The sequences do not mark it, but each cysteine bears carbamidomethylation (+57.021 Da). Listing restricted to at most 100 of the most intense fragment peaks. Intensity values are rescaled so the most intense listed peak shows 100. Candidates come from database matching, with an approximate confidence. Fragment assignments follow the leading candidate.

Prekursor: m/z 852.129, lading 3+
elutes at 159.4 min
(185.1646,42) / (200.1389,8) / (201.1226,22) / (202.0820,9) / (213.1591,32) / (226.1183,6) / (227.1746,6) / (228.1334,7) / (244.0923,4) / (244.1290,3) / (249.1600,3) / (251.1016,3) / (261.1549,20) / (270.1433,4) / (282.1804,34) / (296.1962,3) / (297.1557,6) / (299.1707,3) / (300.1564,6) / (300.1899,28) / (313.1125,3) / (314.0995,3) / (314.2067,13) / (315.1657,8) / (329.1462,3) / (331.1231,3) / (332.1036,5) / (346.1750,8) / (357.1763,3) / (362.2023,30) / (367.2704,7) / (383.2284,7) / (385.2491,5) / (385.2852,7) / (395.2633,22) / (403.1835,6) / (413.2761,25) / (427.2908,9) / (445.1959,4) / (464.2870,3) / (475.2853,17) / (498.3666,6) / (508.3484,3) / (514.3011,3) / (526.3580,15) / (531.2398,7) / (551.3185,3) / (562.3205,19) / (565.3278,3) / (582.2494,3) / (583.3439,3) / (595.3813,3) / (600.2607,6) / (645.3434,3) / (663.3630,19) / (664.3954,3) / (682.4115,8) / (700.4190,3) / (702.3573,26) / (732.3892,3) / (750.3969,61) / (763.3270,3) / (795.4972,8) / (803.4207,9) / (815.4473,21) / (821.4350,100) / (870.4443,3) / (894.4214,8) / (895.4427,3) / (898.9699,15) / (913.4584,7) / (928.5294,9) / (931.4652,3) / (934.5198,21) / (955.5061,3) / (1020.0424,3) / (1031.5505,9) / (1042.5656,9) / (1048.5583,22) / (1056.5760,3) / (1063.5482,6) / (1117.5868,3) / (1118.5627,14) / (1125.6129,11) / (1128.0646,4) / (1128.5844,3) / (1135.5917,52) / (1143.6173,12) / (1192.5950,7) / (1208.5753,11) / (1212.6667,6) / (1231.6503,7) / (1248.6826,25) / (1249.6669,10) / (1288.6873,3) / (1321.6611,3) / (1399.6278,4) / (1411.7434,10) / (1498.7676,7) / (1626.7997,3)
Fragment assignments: 261.1549 (y2 +NK), 362.2023 (y3 +T), 475.2853 (y4 +L), 562.3205 (y5 +S), 663.3630 (y6 +T), 750.3969 (y7 +S), 821.4350 (y8 +A), 934.5198 (y9 +L), 1048.5583 (y10 +N), 1135.5917 (y11 +S), 1248.6826 (y12 +L), 1411.7434 (y13 +Y), 1498.7676 (y14 +S), 213.1591 (b2 +IV), 300.1899 (b3 +S), 413.2761 (b4 +L), 526.3580 (b5 +I), 700.4190 (b7 +SS), 928.5294 (b9 +LD), 1056.5760 (b10 +Q), 1143.6173 (b11 +S), 244.1290 (y2-NH3), 732.3892 (y7-H2O), 803.4207 (y8-H2O), 1031.5505 (y10-NH3), 1117.5868 (y11-H2O), 1118.5627 (y11-NH3), 1231.6503 (y12-NH3), 282.1804 (b3-H2O), 395.2633 (b4-H2O), 508.3484 (b5-H2O), 595.3813 (b6-H2O), 682.4115 (b7-H2O), 795.4972 (b8-H2O), 1125.6129 (b11-H2O), 1288.6873 (b12-H2O), 185.1646 (a2), 498.3666 (a5), 200.1389 (NL-CO internal), 201.1226 (SL internal), 202.0820 (SN internal), 227.1746 (LI internal), 228.1334 (NL internal), 244.0923 (DQ internal), 251.1016 (SY internal), 296.1962 (SLI-H2O internal), 297.1557 (LSN-H2O internal), 299.1707 (NLA internal), 313.1125 (DQS-H2O internal), 314.2067 (SLI internal), 315.1657 (LSN internal), 331.1231 (DQS internal), 357.1763 (LDQ internal), 403.1835 (SSLD internal)
Peptide candidates: {"IVSLISSLDQSYLSNLASTSLTNK": 0.99}
Formula: C111H188N28O40
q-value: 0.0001
Organism: Plasmodium berghei
Observed mass: 2553.365 Da
Residues the ladder does not order: I1-V2, L8-D9, N23-K24

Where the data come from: Proteins were proteolysed with trypsin. Mass spectrometer used: Q Exactive Plus.